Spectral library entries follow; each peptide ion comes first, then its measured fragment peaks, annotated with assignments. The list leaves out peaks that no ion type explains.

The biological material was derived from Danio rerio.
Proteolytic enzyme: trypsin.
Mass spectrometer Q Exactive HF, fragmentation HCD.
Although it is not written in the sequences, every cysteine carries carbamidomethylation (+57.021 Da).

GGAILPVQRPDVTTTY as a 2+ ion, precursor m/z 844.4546
	mz[1276.656] = 100 [y11]
	mz[299.172] = 50 [b4]
	mz[271.177] = 28 [a4]
	mz[384.261] = 18 [a5]
	mz[1389.735] = 14 [y12]
	mz[186.088] = 11 [b3]
	mz[283.129] = 9 [y2]
	mz[412.256] = 9 [b5]
	mz[1080.528] = 4 [y9]
	mz[1179.599] = 4 [y10]
	mz[203.103] = 4 [int TT]
	mz[1304.743] = 4 [b13]
	mz[1104.629] = 3 [b11]
	mz[1203.689] = 3 [b12]
	mz[952.476] = 3 [y8]
	mz[693.370] = 3 [int PVQRPD]
	mz[182.081] = 3 [y1]
	mz[638.835] = 3 [y11++]
	mz[228.135] = 3 [int VQ]
	mz[892.546] = 2 [b9]
	mz[1405.782] = 2 [b14]
	mz[1258.646] = 2 [y11-H2O]
	mz[695.373] = 2 [y12++]
	mz[1259.633] = 2 [y11-NH3]
	mz[169.134] = 2 [int PV-CO]
	mz[197.129] = 1 [int PV]
	mz[227.176] = 1 [int IL]
	mz[136.076] = 1 [Imm-Y]
	mz[796.372] = 1 [y7]
	mz[384.175] = 1 [y3]
	mz[325.187] = 1 [int PVQ]
	mz[199.181] = 1 [int IL-CO]
P(correct): 99%

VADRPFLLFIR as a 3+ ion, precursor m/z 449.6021
	mz[624.369] = 100 [y10++]
	mz[588.848] = 27 [y9++]
	mz[531.333] = 26 [y8++]
	mz[435.271] = 23 [y3]
	mz[548.354] = 22 [y4]
	mz[686.360] = 17 [b6]
	mz[175.119] = 16 [y1]
	mz[120.081] = 16 [Imm-F]
	mz[143.118] = 16 [a2]
	mz[905.557] = 12 [y7]
	mz[343.174] = 8 [int ADR]
	mz[799.451] = 7 [b7]
P(correct): 99%